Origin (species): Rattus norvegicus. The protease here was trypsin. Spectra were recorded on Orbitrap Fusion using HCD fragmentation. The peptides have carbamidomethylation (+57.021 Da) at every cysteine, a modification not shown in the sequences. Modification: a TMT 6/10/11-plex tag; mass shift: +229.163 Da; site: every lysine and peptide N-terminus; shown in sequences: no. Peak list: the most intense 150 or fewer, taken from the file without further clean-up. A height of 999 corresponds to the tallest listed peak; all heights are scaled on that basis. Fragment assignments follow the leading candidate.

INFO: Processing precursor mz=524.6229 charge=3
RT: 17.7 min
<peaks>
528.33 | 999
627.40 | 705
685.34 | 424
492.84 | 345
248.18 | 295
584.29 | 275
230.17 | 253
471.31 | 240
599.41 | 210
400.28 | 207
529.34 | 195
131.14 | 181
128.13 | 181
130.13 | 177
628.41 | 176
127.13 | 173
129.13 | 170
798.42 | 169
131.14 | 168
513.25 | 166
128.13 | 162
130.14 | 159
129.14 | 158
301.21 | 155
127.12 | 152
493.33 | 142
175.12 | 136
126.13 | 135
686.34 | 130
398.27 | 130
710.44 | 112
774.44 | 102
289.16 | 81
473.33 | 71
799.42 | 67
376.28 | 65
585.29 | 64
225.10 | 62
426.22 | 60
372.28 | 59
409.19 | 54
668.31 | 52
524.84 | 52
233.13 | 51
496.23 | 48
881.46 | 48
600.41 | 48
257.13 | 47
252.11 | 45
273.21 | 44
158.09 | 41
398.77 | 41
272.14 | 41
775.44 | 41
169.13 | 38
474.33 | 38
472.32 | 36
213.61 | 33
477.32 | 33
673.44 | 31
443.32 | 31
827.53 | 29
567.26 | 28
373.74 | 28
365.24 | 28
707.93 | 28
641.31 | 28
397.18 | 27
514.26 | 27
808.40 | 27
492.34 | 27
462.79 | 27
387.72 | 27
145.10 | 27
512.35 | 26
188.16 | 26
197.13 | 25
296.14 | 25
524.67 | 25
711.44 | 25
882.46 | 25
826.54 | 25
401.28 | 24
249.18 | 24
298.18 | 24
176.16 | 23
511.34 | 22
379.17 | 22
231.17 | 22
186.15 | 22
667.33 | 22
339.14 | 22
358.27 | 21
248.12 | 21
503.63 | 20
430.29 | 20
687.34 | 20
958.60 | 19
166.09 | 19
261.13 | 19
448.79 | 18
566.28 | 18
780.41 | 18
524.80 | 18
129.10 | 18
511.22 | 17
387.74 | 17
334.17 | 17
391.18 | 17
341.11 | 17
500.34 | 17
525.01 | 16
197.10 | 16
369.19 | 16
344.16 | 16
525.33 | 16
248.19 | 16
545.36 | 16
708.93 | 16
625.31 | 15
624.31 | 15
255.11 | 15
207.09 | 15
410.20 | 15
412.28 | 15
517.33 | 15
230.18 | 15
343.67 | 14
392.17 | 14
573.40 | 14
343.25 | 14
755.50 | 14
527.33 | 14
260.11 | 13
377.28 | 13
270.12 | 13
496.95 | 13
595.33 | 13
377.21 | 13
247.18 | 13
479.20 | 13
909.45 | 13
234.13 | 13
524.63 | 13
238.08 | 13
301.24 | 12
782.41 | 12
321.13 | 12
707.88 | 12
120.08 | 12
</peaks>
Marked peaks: y1 +R 175.12; y2 +N 289.16; y3 +H 426.22; y3(2+) 213.61; y4 +S 513.25; y4(2+) 257.13; y5 +A 584.29; y6 +T 685.34; y7 +I 798.42; b1 +A 301.21; b2 +V 400.28; b3 +A 471.31; b4 +G 528.33; b5 +V 627.40; b6 +M(+15.99) 774.44; y1-17 158.09; y2-17 272.14; y3-17 409.19; y4-17 496.23; y4-18(2+) 248.12; y5-18 566.28; y5-17 567.26; y6-18 667.33; y6-17 668.31; y6-18(2+) 334.17; y7-18 780.41; y8-64 881.46; b6-64 710.44; a1 273.21; a2 372.28; a3 443.32; a4 500.34; a5 599.41; int. SH-28 197.10; int. SH-18 207.09; int. SH 225.10; int. M(+15.99)I-28 233.13; int. HN 252.11; int. M(+15.99)I 261.13; int. ASH 296.14; int. SHN-18 321.13; int. SHN 339.14; int. TASH 397.18; cleaved tag 230.17; tag reporter 126.13; tag reporter 127.12; tag reporter 127.13; tag reporter 128.13; tag reporter 128.13; tag reporter 129.13; tag reporter 129.14; tag reporter 130.13; tag reporter 130.14; tag reporter 131.14; tag reporter 131.14; cleaved tag isotope 231.17; int. M(+15.99)I-28 isotope 234.13; b2 isotope 401.28; y3-17 isotope 410.20; b3 isotope 472.32; y4 isotope 514.26; b4 isotope 529.34; y5 isotope 585.29; a5 isotope 600.41; b5 isotope 628.41; y6 isotope 686.34; y6 2nd isotope 687.34; b6-64 isotope 711.44; b6 isotope 775.44; y7 isotope 799.42; y8-64 isotope 882.46
Rank 1: AVAGVM(+15.99)ITASHNR
Confidence: confident
Elemental formula: C63[13C]4H115N20[15N]O20S
Monoisotopic mass: 1570.8453 Da
Precursor mass error: +1.0 ppm
Intensity explained: 76%
Cleavages seen: 12 of 12
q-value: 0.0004
Protein: RCG40012, isoform CRA_a (Pgm2l1, A6I6M0)
Residues: 166-178
Precursor neutral mass: 1570.847 Da